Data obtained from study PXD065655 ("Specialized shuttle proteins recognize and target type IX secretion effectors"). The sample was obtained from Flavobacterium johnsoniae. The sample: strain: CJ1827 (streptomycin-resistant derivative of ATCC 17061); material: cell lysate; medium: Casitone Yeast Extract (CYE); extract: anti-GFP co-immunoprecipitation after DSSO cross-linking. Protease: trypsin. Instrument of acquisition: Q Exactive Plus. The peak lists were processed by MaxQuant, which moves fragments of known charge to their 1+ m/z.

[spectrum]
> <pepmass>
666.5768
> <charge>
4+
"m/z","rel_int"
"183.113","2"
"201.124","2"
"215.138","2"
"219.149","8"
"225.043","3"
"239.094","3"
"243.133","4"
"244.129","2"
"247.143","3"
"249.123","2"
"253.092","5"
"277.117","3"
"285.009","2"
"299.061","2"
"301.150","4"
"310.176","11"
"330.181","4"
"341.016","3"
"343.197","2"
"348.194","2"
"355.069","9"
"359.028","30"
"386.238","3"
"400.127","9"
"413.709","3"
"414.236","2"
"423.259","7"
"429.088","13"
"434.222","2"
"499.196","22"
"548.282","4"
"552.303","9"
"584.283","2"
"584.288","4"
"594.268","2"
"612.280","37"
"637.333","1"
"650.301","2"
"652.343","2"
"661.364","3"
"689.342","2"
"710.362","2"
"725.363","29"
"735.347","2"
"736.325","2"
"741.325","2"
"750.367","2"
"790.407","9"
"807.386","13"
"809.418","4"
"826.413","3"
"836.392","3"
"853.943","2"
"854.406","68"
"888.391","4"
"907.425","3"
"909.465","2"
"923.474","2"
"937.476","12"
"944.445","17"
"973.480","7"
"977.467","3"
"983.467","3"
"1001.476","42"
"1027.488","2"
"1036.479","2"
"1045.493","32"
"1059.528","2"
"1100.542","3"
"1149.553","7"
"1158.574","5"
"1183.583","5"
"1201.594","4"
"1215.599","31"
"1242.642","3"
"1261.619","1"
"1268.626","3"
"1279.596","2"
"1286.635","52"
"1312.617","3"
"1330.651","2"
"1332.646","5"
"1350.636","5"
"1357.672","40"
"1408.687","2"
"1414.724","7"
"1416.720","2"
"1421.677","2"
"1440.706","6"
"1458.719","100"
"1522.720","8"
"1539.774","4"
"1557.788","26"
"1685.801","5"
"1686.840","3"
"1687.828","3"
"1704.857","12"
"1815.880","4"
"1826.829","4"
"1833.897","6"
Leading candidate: DHM[Carbamidomethyl]VLLEFVTAAGITHGM[Oxidation]DELYK (0.15) or DHMVLLE[Carbamidomethyl]FVTAAGITHGM[Oxidation]DELYK (0.10)
The doubt is over which residue is modified.
Observed mass: 2662.278 Da
Fragment assignments for the leading candidate: 253.092 [b2], 310.176 [y2], 423.259 [y3], 552.303 [y4], 650.301 [y5-NH3], 750.367 [y6-CH4SO], 807.386 [y7-CH4SO], 944.445 [y8-CH4SO], 1045.493 [y9-CH4SO], 1158.574 [y10-CH4SO], 1215.599 [y11-CH4SO], 1279.596 [y11], 1286.635 [y12-CH4SO], 1350.636 [y12], 1357.672 [y13-CH4SO], 1421.677 [y13], 1458.719 [y14-CH4SO], 1522.720 [y14], 1557.788 [y15-CH4SO], 1704.857 [y16-CH4SO], 1833.897 [y17-CH4SO]